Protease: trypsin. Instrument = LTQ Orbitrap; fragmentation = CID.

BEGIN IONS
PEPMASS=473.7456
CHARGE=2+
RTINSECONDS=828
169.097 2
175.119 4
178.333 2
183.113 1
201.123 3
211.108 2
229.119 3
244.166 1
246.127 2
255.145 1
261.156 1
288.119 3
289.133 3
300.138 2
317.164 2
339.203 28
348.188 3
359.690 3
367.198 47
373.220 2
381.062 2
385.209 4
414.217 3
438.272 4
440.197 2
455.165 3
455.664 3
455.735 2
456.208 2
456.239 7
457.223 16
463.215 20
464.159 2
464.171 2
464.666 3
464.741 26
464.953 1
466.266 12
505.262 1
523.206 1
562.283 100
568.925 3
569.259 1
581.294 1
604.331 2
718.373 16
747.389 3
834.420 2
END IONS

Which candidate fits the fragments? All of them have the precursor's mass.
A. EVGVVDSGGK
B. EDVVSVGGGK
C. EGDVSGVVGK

A: EVGVVDSGGK. The matched b and y ions number 8 for A, 1 for B and 0 for C.

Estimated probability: 99%
Marked peaks: 261.156 y3, 348.188 y4, 463.215 y5, 562.283 y6, 718.373 y8, 359.690 y8++, 229.119 b2, 385.209 b4, 211.108 b2-H2O, 367.198 b4-H2O, 466.266 b5-H2O, 581.294 b6-H2O, 201.123 a2, 464.741 p-H2O++